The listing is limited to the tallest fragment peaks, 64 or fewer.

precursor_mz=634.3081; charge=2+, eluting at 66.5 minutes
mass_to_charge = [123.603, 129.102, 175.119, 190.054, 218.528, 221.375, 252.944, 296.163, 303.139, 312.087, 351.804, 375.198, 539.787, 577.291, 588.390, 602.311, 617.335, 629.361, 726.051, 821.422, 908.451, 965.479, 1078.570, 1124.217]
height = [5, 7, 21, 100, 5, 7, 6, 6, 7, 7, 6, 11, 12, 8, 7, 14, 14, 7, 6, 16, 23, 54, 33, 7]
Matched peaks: y1 at 175.119, y3 at 375.198, y4 at 617.335, y6 at 821.422, y7 at 908.451, y8 at 965.479, y9 at 1078.570, y9(2+) at 539.787, b1 at 190.054, b2 at 303.139, b3-64 at 296.163, parent-64(2+) at 602.311
Candidates, best first:
* [Acetyl]-M[Oxidation]LGSGFK[GG]AER: almost certain
Modified residues: acetylation on the N-terminus, oxidation on M1 and a diglycine remnant of ubiquitin on K7; Elemental formula: C53H86N16O18S; Precursor error: -0.8 ppm; Bond coverage: 7 of 9; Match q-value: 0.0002; Protein: IST1 homolog (IST1, P53990); Position in protein: 1-10; Taxon: Homo sapiens; Neutral mass: 1266.602 Da

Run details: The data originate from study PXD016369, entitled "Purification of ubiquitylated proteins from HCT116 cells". This one is from Homo sapiens. Urea lysis with bortezomib; ubiquitylated proteins captured with biotinylated TR-TUBE and streptavidin beads, trypsin digestion, K-ε-GG antibody enrichment of di-Gly peptides, SDB/GC desalting; label-free LC-MS/MS on Q Exactive. Proteins were cut into peptides with trypsin. Acquisition instrument: Q Exactive.